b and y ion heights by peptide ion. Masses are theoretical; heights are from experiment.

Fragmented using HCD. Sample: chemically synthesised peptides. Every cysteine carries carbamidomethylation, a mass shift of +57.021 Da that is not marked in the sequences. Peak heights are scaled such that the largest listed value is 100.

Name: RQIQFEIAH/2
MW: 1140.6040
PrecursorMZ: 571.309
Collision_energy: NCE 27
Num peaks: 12
156.077 100 y1
227.114 31 y2
340.198 6 y3
398.251 2 b3
401.714 5 b6++
526.310 5 b4
616.309 3 y5
673.378 6 b5
802.421 36 b6
915.505 35 b7
985.510 9 y8
986.542 96 b8

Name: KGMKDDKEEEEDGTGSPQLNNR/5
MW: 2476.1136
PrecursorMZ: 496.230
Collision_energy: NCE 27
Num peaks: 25
175.119 8 y1
258.648 7 y4++
289.162 7 y2
371.204 77 y6++
403.205 69 y3
466.729 7 b8++
478.873 7 b12+++
497.880 3 b13+++
516.289 100 y4
531.250 3 b9++
531.563 5 b14+++
550.570 8 b15+++
560.286 4 b5
579.581 9 b16+++
595.772 6 b10++
611.932 6 b17+++
644.347 23 y5
660.293 6 b11++
675.313 4 b6
717.806 4 b12++
741.400 14 y6
746.317 17 b13++
796.841 7 b14++
825.352 45 b15++
868.868 24 b16++

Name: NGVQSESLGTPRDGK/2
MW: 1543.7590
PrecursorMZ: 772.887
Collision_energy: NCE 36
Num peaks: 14
147.113 4 y1
172.072 79 b2
204.134 15 y2
271.140 87 b3
399.199 6 b4
465.754 6 y9++
572.315 56 y5
673.363 16 y6
730.384 91 y7
843.468 32 y8
930.500 68 y9
1059.543 32 y10
1146.575 100 y11
1274.634 50 y12

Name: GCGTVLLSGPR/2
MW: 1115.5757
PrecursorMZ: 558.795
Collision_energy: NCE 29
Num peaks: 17
175.119 3 y1
218.059 32 b2
272.172 3 y2
275.081 7 b3
329.193 18 y3
371.235 2 y7++
376.129 8 b4
416.225 41 y4
475.197 3 b5
529.309 50 y5
588.281 3 b6
642.393 85 y6
701.365 2 b7
741.462 46 y7
788.397 1 b8
842.509 20 y8
899.531 100 y9

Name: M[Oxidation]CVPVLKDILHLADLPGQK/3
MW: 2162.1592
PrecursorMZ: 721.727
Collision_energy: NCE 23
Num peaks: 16
147.113 9 y1
308.073 23 b2
407.142 36 b3
489.772 15 y9++
542.330 9 y5
602.856 9 y11++
660.370 12 y12++
661.852 19 b11++
718.394 27 b12++
728.394 18 y7
753.912 7 b13++
811.426 17 b14++
841.478 14 y8
879.020 100 y16++
928.554 8 y17++
978.537 11 y9

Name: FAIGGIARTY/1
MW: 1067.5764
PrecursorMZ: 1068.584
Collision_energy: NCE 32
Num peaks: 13
219.113 20 b2
283.129 18 y2
332.197 14 b3
439.230 12 y3
446.240 74 b5
510.267 21 y4
559.324 26 b6
630.361 17 b7
680.373 11 y6
737.394 18 y7
786.462 100 b8
850.478 11 y8
887.510 45 b9

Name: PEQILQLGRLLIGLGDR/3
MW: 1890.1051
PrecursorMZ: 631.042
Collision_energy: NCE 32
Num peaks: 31
175.119 13 y1
227.103 32 b2
290.146 1 y2
315.682 1 y6++
347.167 3 y3
355.161 33 b3
460.251 2 y4
468.245 10 b4
506.817 2 y9++
517.273 14 y5
518.301 10 b9++
535.327 11 y10++
574.843 11 b10++
581.329 3 b5
591.870 12 y11++
630.357 24 y6
631.385 78 b11++
655.899 34 y12++
687.927 2 b12++
709.388 2 b6
712.441 61 y13++
716.438 1 b13++
743.441 3 y7
768.983 44 y14++
772.980 1 b14++
822.472 1 b7
833.012 100 y15++
856.525 3 y8
897.533 57 y16++
1148.679 1 b10
1261.763 1 b11

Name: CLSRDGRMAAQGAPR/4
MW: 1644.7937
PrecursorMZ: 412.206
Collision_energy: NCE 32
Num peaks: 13
136.589 8 y2++
172.108 5 y3++
175.119 51 y1
272.172 100 y2
343.209 22 y3
423.206 9 b7++
458.234 61 y13+++
495.928 32 y14+++
507.767 7 y10++
524.245 18 b9++
528.289 6 y5
559.763 45 b10++
623.793 12 b11++

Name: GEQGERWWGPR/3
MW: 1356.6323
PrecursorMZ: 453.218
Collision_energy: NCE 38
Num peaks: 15
136.589 1 y2++
175.119 41 y1
187.071 44 b2
258.140 1 y4++
272.172 24 y2
315.130 4 b3
329.193 95 y3
429.230 27 y6++
493.751 11 y7++
515.273 63 y4
522.262 100 y8++
586.291 89 y9++
657.295 5 b6
701.352 42 y5
843.374 4 b7

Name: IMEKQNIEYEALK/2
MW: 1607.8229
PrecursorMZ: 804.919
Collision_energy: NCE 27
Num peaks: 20
147.113 35 y1
245.132 45 b2
260.197 29 y2
331.234 36 y3
374.174 29 b3
618.335 68 y10++
623.340 31 y5
630.328 35 b5
639.805 14 b10++
675.324 15 b11++
682.856 87 y11++
744.371 12 b6
748.377 78 y12++
752.383 39 y6
857.455 12 b7
979.509 84 y8
1107.568 100 y9
1235.663 38 y10
1278.604 15 b10
1364.706 34 y11

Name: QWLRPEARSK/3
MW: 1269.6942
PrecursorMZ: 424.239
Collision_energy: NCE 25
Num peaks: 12
147.113 11 y1
231.145 15 y4++
292.669 1 b4++
315.145 4 b2
344.193 21 y6++
422.243 98 y7++
461.283 10 y4
478.785 100 y8++
562.802 7 b9++
571.825 24 y9++
590.326 4 y5
687.378 31 y6

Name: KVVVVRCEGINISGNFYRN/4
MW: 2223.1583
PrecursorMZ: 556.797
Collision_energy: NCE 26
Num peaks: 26
133.061 20 y1
228.171 2 b2
289.162 4 y2
300.150 3 y4++
357.172 2 y5++
418.904 2 b11+++
429.199 3 y7++
452.225 19 y3
456.599 1 b12+++
485.610 8 b13+++
514.289 15 b9++
570.832 19 b10++
591.654 2 b16+++
599.294 14 y4
600.293 4 y15+++
627.853 100 b11++
633.316 2 y16+++
684.395 22 b12++
698.042 4 b18+++
713.337 8 y5
727.911 5 b13++
756.422 4 b14++
770.358 29 y6
813.443 7 b15++
857.390 19 y7
1140.656 2 b10

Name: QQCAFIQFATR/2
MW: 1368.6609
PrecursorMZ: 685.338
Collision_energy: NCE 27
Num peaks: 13
175.119 67 y1
257.124 29 b2
276.167 14 y2
347.204 21 y3
417.155 8 b3
494.272 38 y4
557.279 10 y9++
622.331 100 y5
735.415 97 y6
748.345 8 b6
882.483 86 y7
953.520 49 y8
1094.509 10 b9

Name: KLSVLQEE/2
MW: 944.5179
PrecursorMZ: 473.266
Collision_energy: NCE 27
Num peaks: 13
148.060 100 y1
242.186 9 b2
271.189 4 b5++
277.103 21 y2
329.218 8 b3
335.218 10 b6++
399.740 4 b7++
405.162 13 y3
428.287 29 b4
518.246 5 y4
541.371 44 b5
669.429 45 b6
798.472 33 b7